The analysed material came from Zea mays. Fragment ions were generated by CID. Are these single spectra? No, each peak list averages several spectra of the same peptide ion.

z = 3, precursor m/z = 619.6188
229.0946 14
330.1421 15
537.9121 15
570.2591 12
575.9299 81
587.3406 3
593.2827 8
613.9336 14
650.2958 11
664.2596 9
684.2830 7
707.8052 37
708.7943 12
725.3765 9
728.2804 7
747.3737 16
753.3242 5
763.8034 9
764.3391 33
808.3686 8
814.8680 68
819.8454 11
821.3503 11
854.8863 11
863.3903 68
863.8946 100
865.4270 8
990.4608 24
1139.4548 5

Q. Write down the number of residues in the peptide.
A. 17 residues.

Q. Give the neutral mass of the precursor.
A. (m/z − 1.00728) × 3 = 1855.835 Da.

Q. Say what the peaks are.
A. b2 at 229.0946; b3 at 330.1421; y16+++ at 575.9299; y6 at 587.3406; p-NH3+++ at 613.9336; y12++ at 650.2958; b12++ at 664.2596; y13++ at 707.8052; b13++ at 728.2804; y7 at 747.3737; b14++ at 763.8034; y14++ at 764.3391; y15++ at 814.8680; y16-NH3++ at 854.8863; y16++ at 863.3903; y16++ 13C at 863.8946; y9 at 990.4608

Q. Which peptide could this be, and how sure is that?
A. MPTLDDGHGWC[Carbamidomethyl]GQALAK
Conf.: almost certain, 99%
Alternatives: nothing close